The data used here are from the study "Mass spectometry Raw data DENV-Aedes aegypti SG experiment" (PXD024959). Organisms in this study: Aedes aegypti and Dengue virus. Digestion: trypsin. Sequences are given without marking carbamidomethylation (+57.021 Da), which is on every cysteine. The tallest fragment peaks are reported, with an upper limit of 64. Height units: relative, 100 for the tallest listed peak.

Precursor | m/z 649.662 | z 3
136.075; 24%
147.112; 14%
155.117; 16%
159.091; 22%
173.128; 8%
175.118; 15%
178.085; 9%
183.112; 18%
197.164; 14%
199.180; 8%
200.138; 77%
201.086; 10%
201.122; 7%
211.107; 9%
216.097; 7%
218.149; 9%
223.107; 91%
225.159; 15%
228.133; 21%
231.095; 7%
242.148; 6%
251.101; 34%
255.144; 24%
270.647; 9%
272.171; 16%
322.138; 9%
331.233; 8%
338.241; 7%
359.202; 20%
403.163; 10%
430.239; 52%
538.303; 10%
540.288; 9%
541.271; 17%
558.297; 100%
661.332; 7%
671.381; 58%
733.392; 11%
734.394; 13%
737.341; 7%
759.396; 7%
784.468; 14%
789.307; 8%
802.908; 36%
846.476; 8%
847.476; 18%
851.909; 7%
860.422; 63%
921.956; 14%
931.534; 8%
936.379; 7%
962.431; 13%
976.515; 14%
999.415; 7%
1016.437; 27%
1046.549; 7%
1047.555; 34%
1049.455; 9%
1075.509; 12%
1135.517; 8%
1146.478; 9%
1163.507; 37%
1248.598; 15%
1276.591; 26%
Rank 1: NLDSWRDEFLIQASPR
Certainty: 99%
Chemical formula: C86H131N25O27
Calculated mass: 1945.9646 Da
Explained intensity: 58%
Order not shown by the fragments: N1-L2, W5-E8
Fragment annotation: 159.091 is Imm-W, 175.118 is y1+, 200.138 is a2+, 211.107 is b2-NH3+, 228.133 is b2+, 242.148 is internal IQ, 255.144 is y2-NH3+, 270.647 is y5-H2O++, 272.171 is y2+, 359.202 is y3+, 430.239 is y4+, 540.288 is y5-H2O+, 541.271 is y5-NH3+, 558.297 is y5+, 671.381 is y6+, 759.396 is y12++, 784.468 is y7+, 802.908 is y13++, 851.909 is y14-NH3++, 860.422 is y14++, 931.534 is y8+, 999.415 is b8-NH3+, 1016.437 is b8+, 1135.517 is a9+, 1146.478 is b9-NH3+, 1163.507 is b9+, 1248.598 is a10+, 1276.591 is b10+